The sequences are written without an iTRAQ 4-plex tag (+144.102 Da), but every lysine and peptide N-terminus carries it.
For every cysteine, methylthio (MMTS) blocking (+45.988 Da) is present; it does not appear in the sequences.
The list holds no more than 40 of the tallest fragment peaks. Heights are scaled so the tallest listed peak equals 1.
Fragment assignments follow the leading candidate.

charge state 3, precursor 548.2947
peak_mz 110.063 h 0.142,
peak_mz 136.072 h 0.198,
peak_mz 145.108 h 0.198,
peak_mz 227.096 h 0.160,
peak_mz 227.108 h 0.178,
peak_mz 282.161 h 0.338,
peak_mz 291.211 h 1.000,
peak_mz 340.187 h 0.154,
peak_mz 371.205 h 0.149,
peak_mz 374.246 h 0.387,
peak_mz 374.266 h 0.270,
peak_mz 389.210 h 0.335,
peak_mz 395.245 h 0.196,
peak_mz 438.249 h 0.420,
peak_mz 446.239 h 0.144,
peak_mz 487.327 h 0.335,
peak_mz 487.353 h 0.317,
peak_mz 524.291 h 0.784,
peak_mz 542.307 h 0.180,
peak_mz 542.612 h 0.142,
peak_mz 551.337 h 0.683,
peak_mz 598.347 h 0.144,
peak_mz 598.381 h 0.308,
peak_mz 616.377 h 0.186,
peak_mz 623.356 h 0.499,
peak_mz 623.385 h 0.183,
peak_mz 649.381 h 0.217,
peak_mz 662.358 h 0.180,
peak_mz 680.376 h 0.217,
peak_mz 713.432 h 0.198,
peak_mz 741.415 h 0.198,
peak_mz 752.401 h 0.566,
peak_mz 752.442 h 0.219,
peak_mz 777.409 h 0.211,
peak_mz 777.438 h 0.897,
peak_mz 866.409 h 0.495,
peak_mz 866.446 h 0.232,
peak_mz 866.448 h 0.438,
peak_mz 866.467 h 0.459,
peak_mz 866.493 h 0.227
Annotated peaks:
mz,ion
291.211,y1
777.438,y5
524.291,b3
551.337,y3
752.401,b5
623.356,b4
866.448,b6
438.249,y2
680.376,y4
145.108,intact tag
713.432,y5-CH4SO
395.245,b2
616.377,y4-CH4SO
662.358,y4-H2O
340.187,internal-PEL
446.239,y6²⁺
542.612,p-NH3³⁺
Call: HIEVENPELM[Oxidation]K 0.99
PTMs: oxidation on M10
Chemical formula: C66[13C]6H119N17[15N]2O22S
Mass error: -1.0 ppm
Backbone bonds with an ion: 9 of 10

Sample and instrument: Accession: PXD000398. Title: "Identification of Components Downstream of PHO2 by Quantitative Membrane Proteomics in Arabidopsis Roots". Sample origin: Arabidopsis thaliana. The study searched for proteins downstream of the ubiquitin-conjugating enzyme PHO2 in Arabidopsis roots. It used iTRAQ-labelled quantitative membrane proteomics, comparing wild type and the pho2 mutant under two phosphate growth conditions, with SCX-fractionated replicate sets. Experimental condition: material: root; fraction: SCX fraction 48. For digestion, trypsin was used. Data acquired on TripleTOF 5600.